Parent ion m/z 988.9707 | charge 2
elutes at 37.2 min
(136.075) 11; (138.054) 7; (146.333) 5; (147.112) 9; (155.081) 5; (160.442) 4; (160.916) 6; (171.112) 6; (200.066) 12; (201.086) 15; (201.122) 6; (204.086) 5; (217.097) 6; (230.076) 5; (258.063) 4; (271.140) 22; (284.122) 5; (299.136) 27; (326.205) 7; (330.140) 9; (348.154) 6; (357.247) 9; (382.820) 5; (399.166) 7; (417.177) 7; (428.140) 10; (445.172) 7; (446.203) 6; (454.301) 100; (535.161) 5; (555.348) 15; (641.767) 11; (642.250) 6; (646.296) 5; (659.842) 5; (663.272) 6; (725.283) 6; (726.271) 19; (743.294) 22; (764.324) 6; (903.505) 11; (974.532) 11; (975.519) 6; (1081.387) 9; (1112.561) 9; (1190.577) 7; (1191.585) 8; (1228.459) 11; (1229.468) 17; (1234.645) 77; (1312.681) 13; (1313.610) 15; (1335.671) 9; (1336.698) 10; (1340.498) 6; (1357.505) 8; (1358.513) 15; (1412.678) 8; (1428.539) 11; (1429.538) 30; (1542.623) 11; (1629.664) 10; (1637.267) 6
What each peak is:
| m/z | ion |
|---|---|
| 147.112 | y1 +K |
| 357.247 | y3 +PI |
| 454.301 | y4 +P |
| 555.348 | y5 +T |
| 903.505 | y8 +NSF |
| 974.532 | y9 +A |
| 1234.645 | y11 +PY |
| 1335.671 | y12 +T |
| 200.066 | b2 +(+27.99)-GN |
| 299.136 | b3 +V |
| 642.250 | b6 +DNN |
| 743.294 | b7 +T |
| 659.842 | y12-NH3^2+ |
| 725.283 | b7-H2O |
| 726.271 | b7-NH3 |
| 271.140 | a3 |
| 230.076 | internal DN |
| 330.140 | internal NNT |
| 446.203 | internal PYAN |
| 136.075 | imm Y |
First choice: (+27.99)-GNVDNNTPYANSFTPPIK
How sure: probable, 85%
Modified residues: formylation on the N-terminus
Calculated monoisotopic mass: 1975.9276 Da
Mass error: -0.4 ppm
Intensity explained: 52%
Bonds covered: 10 of 17
From protein: EGF-like repeat and discoidin I-like domain-containing protein 3 (EDIL3, A0A8C0Q139)
Organism: Canis lupus
Observed mass: 1975.927 Da
Order not fixed by the main ion series: G1-N2, D4-N6, P8-Y9, N11-F13, P16-I17

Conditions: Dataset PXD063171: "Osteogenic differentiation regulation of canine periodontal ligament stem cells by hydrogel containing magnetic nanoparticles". The biological material was derived from Canis lupus lupus. The sample: material: periodontal ligament stem cells. Protein digestion was performed with trypsin. Instrument used: Q Exactive.